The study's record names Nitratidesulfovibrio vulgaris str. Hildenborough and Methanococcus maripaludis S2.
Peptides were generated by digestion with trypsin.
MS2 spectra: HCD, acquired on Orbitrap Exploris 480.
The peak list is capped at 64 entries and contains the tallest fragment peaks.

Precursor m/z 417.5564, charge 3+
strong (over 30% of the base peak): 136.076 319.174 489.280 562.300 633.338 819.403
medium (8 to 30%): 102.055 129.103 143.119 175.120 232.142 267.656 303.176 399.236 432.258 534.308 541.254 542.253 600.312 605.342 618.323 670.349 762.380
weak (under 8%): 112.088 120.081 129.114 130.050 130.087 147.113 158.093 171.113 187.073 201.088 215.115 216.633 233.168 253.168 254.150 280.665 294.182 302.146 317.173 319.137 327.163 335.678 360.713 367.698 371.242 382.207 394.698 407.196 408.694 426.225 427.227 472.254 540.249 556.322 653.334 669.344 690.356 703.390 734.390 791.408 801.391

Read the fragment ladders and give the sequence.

Precursor record: m/z 417.5564 | charge 3+ | neutral mass 1249.647 Da.

Stepping through the y ions from the C-terminus, beginning from water plus a proton (19.018):
y1 175.120: +156.102 = R
y2 232.142: +57.022 = G
y3 319.174: +87.032 = S
y4 432.258: +113.084 = L/I
y5 489.280: +57.022 = G
y6 618.323: +129.043 = E
Spacing between the final y ion and MH+: 632.33 = a stretch of undetermined residues

b series | from N-terminus | start H+ (1.007):
b 399.236: +398.229 = a stretch of undetermined residues
b 562.300: +163.064 = Y
b 633.338: +71.038 = A
b 762.380: +129.042 = E
b 819.403: +57.023 = G

These steps get as far as {398.229}YAEGLSGR, leaving the gaps open. Mass does not tell L from I, so L stands for either.

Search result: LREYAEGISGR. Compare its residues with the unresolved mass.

LRE accounts for the 398.229 gap (calc. 398.228).
The peptide's calculated mass is 1249.641 Da.

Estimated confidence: 99%
Ions assigned:
102.055 imm. E
112.088 imm. R-NH3
129.114 imm. R
136.076 imm. Y
143.119 internal GI-CO
158.093 y1-NH3
171.113 internal GI
175.120 y1
187.073 internal EG
201.088 internal AE
215.115 y2-NH3
216.633 y4++
232.142 y2
253.168 b2-NH3
302.146 y3-NH3
317.173 b5++
319.174 y3
371.242 a3
382.207 b3-NH3
399.236 b3
432.258 y4
472.254 y5-NH3
489.280 y5
534.308 a4
562.300 b4
600.312 y6-H2O
605.342 a5
618.323 y6
633.338 b5
734.390 a6
762.380 b6
791.408 a7
801.391 b7-H2O
819.403 b7